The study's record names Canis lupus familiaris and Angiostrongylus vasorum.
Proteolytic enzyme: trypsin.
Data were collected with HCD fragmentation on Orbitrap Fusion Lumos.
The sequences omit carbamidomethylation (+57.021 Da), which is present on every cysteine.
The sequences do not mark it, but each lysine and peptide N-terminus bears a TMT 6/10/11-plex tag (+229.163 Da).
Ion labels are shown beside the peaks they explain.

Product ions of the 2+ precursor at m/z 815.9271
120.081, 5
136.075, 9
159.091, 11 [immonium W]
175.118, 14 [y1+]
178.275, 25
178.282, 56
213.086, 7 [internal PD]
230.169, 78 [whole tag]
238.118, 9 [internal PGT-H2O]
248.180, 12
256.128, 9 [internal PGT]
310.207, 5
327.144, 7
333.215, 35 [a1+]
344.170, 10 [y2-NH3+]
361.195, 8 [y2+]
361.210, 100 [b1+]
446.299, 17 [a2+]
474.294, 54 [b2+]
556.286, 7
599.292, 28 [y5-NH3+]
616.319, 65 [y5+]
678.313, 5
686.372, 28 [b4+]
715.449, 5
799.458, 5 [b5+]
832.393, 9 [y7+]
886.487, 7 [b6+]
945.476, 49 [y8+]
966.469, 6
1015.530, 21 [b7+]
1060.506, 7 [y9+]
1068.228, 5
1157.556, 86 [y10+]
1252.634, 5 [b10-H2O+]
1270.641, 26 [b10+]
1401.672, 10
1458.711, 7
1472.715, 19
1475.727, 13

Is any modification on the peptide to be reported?
No, nothing to report.

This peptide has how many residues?
A total of 12 residues.

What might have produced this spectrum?
MIPDISEPGTWR 99%